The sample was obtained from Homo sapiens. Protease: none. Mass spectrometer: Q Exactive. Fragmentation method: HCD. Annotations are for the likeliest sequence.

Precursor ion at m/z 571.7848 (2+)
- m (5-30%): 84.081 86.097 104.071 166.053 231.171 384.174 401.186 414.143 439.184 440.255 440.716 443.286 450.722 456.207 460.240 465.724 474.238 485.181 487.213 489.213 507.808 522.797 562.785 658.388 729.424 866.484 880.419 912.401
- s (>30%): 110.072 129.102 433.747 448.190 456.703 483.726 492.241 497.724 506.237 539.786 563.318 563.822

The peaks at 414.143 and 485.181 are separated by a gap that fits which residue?
Taking the difference yields 71.038, in agreement with alanine (A), residue mass 71.037.

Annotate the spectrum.
231.17	y2 +VL
658.39	y6
729.42	y7 +A
866.48	y8 +H
433.75	y8++
414.14	b3 +M(+15.99)EH
485.18	b4 +A
912.40	b8
456.70	b8++
506.24	b9++ +V
448.19	b8-NH3++
497.72	b9-NH3++
539.79	parent-CH4SO++
562.79	parent-H2O++
84.08	imm(K-NH3)
86.10	imm(L/I)
110.07	imm(H)

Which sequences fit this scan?
M(+15.99)EHAGKNQVL (prob. 99%)

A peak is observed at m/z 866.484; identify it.
What appears at m/z 866.484 is y8, namely the last 8 residues (HAGKNQVL), charge 1+.

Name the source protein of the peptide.
U5 small nuclear ribonucleoprotein 200 kDa helicase (SNRNP200, O75643), residues 713 to 722.